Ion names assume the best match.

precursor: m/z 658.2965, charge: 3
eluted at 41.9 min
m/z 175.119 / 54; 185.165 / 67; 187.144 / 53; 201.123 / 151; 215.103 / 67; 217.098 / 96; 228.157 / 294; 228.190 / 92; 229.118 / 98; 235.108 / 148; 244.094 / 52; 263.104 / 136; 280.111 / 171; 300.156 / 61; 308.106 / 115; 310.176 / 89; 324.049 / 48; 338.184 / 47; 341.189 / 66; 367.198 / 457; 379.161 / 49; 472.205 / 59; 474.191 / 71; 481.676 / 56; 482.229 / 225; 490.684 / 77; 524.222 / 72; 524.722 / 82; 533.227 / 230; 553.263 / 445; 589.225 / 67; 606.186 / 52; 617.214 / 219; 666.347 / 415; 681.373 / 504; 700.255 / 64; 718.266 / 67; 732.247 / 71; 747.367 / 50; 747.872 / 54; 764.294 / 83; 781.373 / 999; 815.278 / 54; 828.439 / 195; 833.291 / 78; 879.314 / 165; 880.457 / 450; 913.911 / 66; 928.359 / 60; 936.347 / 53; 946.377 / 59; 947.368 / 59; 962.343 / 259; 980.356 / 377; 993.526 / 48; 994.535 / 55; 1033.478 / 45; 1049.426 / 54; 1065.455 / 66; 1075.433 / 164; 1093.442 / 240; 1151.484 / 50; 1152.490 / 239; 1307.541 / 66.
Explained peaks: 781.373 is y7; 367.198 is y3; 553.263 is y5; 666.347 is y6; 980.356 is b8; 962.343 is b8-18; 1093.442 is b9; 482.229 is y4; 617.214 is b5; 879.314 is b7; 1075.433 is b9-18; 201.123 is int. DL-28; 235.108 is a2; 263.104 is b2; 229.118 is int. DL; 310.176 is y2; 490.684 is b8^2+; 215.103 is int. VD; 1065.455 is a9; 1307.541 is b11; 300.156 is int. DLA; 481.676 is b8-18^2+; 994.535 is y9 isotope; 747.872 is y13^2+ isotope; 244.094 is int. ADG; 747.367 is y13^2+; 993.526 is y9
Best candidate: FDGC[+57.0215]HFDTLVDLADGYK (99%)
Elemental formula: C88H125N21O29S; Calculated mass: 1971.8673 Da; Bond coverage: 12 of 16; Organism: Equus caballus; Order not shown by the fragments: F1-D2, G3-C4, F6-D7, Y16-K17

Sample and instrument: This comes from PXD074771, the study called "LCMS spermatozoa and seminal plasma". The sample was prepared from Equus caballus. Ejaculates separated into seminal plasma and sperm pellet; proteins digested and analysed by Vanquish nanoLC with Orbitrap Exploris 240 in DDA mode; Sequest HT search against horse UniProt proteome, 1% FDR. Recorded for this sample: material: seminal plasma. Proteins were subjected to digestion with trypsin. The fragmentation method was HCD.